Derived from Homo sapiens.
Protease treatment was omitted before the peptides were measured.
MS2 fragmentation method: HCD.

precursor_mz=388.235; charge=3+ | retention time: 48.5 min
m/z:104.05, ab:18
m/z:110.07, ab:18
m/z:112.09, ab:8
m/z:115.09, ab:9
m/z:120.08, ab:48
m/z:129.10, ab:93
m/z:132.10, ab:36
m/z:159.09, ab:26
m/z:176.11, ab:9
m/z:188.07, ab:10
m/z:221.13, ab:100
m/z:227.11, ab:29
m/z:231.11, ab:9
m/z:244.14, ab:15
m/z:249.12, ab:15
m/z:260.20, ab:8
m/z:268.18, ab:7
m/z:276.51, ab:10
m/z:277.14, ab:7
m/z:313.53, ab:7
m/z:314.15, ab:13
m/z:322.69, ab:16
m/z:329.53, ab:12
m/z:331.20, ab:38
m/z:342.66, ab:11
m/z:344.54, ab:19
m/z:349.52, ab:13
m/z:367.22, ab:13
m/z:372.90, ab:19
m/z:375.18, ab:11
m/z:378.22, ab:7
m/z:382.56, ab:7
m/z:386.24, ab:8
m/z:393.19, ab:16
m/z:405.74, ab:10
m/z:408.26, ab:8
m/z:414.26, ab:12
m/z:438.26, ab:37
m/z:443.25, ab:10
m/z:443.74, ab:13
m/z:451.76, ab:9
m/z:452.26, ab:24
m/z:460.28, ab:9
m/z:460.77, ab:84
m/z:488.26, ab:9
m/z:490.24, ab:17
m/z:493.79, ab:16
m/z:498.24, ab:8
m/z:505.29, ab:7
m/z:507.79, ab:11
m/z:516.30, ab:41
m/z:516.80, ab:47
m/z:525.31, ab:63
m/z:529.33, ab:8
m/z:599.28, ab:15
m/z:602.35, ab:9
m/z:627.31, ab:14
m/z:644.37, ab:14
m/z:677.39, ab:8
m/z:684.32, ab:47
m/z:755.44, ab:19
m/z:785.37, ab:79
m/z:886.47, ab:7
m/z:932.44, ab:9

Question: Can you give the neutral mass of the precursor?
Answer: The calculation (m/z − 1.00728) × 3 returns 1161.683 Da.

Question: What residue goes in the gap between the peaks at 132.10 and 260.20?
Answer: Peak-to-peak difference 128.10; matches lysine (K), residue mass 128.09.

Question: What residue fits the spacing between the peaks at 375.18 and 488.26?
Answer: A residue mass of 113.08, that of leucine or isoleucine (L/I), matches the observed gap of 113.08.

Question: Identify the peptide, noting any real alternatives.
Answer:
  SRMIRKMKL (prob. 99%)

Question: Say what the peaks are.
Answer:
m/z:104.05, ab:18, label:immonium M
m/z:110.07, ab:18, label:unknown
m/z:112.09, ab:8, label:immonium R-NH3
m/z:115.09, ab:9, label:unknown
m/z:120.08, ab:48, label:unknown
m/z:129.10, ab:93, label:unknown
m/z:132.10, ab:36, label:y1
m/z:159.09, ab:26, label:unknown
m/z:176.11, ab:9, label:unknown
m/z:188.07, ab:10, label:unknown
m/z:221.13, ab:100, label:unknown
m/z:227.11, ab:29, label:b2-NH3
m/z:231.11, ab:9, label:unknown
m/z:244.14, ab:15, label:b2
m/z:249.12, ab:15, label:unknown
m/z:260.20, ab:8, label:y2
m/z:268.18, ab:7, label:unknown
m/z:276.51, ab:10, label:unknown
m/z:277.14, ab:7, label:unknown
m/z:313.53, ab:7, label:unknown
m/z:314.15, ab:13, label:unknown
m/z:322.69, ab:16, label:b5++
m/z:329.53, ab:12, label:unknown
m/z:331.20, ab:38, label:unknown
m/z:342.66, ab:11, label:unknown
m/z:344.54, ab:19, label:unknown
m/z:349.52, ab:13, label:unknown
m/z:367.22, ab:13, label:unknown
m/z:372.90, ab:19, label:unknown
m/z:375.18, ab:11, label:b3
m/z:378.22, ab:7, label:b6-NH3++
m/z:382.56, ab:7, label:parent-NH3+++
m/z:386.24, ab:8, label:unknown
m/z:393.19, ab:16, label:unknown
m/z:405.74, ab:10, label:unknown
m/z:408.26, ab:8, label:unknown
m/z:414.26, ab:12, label:unknown
m/z:438.26, ab:37, label:unknown
m/z:443.25, ab:10, label:b7-H2O++
m/z:443.74, ab:13, label:b7-NH3++
m/z:451.76, ab:9, label:unknown
m/z:452.26, ab:24, label:b7++
m/z:460.28, ab:9, label:unknown
m/z:460.77, ab:84, label:unknown
m/z:488.26, ab:9, label:b4
m/z:490.24, ab:17, label:unknown
m/z:493.79, ab:16, label:unknown
m/z:498.24, ab:8, label:unknown
m/z:505.29, ab:7, label:unknown
m/z:507.79, ab:11, label:b8-NH3++
m/z:516.30, ab:41, label:b8++
m/z:516.80, ab:47, label:unknown
m/z:525.31, ab:63, label:unknown
m/z:529.33, ab:8, label:MIRK internal
m/z:599.28, ab:15, label:unknown
m/z:602.35, ab:9, label:unknown
m/z:627.31, ab:14, label:unknown
m/z:644.37, ab:14, label:b5
m/z:677.39, ab:8, label:unknown
m/z:684.32, ab:47, label:unknown
m/z:755.44, ab:19, label:b6-NH3
m/z:785.37, ab:79, label:unknown
m/z:886.47, ab:7, label:b7-NH3
m/z:932.44, ab:9, label:unknown
Probably mixed in: KTFTGHREW, 3+, precursor 387.86. Ions: 490.24 is y3; 684.32 is y5; 785.37 is y6; 932.44 is y7